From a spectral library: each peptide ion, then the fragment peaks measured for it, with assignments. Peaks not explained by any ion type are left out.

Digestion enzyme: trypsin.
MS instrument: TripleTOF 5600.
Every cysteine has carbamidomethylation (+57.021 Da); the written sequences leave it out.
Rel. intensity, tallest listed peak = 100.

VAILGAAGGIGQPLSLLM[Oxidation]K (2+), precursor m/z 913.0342
130.0888 : 9 y(1)-NH3
284.2014 : 20 b(3)
294.1471 : 12 y(2)
407.2348 : 21 y(3)
525.3480 : 7 b(6)
607.3463 : 33 y(5)
710.4171 : 37 b(9)
817.4819 : 60 y(7)
823.4963 : 37 b(10)
880.5262 : 21 b(11)
945.5291 : 28 y(8)
985.5548 : 7 y(9)-NH3
1002.5684 : 100 y(9)
1008.5792 : 51 b(12)
1115.6404 : 16 y(10)
1165.6979 : 21 y(12)-CH4SO
1172.6837 : 42 y(11)
1218.7156 : 7 b(14)
1229.6989 : 67 y(12)
1300.7130 : 31 y(13)
1305.7651 : 12 b(15)
1307.7715 : 7 y(14)-CH4SO
1428.7836 : 44 y(15)
ID confidence: firm